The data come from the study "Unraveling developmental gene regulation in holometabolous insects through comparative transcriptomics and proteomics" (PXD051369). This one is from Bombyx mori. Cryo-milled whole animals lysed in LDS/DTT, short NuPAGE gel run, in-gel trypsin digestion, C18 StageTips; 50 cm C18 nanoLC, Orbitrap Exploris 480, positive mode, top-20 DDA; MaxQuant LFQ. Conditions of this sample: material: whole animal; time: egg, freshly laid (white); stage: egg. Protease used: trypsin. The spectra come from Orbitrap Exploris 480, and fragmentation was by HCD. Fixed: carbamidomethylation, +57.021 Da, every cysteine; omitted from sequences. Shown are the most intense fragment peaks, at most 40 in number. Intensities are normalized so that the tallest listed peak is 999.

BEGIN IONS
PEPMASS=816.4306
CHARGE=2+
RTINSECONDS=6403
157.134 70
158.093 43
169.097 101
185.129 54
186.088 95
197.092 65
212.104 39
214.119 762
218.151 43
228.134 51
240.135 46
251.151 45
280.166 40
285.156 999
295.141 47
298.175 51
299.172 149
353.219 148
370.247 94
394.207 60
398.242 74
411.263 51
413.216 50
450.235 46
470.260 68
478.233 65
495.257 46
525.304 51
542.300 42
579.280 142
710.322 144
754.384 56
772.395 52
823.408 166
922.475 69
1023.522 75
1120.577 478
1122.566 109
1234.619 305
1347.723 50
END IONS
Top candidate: VNAINPTVIMTEMAK
Assignment confidence: confident, 99%
Mods: none
Chemical formula: C70H122N18O22S2
Calculated mass: 1630.8422 Da
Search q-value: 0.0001
From protein: Ketoreductase domain-containing protein (A0A8R1WJE0)
Protein positions: 174-188
Measured neutral mass: 1630.847 Da
Peak assignments: 157.134 is internal-AI-CO, 158.093 is internal-NA-CO, 185.129 is internal-AI, 186.088 is internal-NA, 197.092 is b2-NH3, 212.104 is internal-NP, 214.119 is b2, 218.151 is y2, 228.134 is internal-IN, 280.166 is internal-PTV-H2O, 285.156 is b3, 298.175 is internal-PTV, 299.172 is internal-NAI, 370.247 is a4, 398.242 is b4, 411.263 is internal-PTVI, 413.216 is internal-NAIN, 478.233 is y4, 495.257 is b5-NH3, 542.300 is internal-PTVIM, 579.280 is y5, 710.322 is y6, 823.408 is y7, 922.475 is y8, 1023.522 is y9, 1120.577 is y10, 1234.619 is y11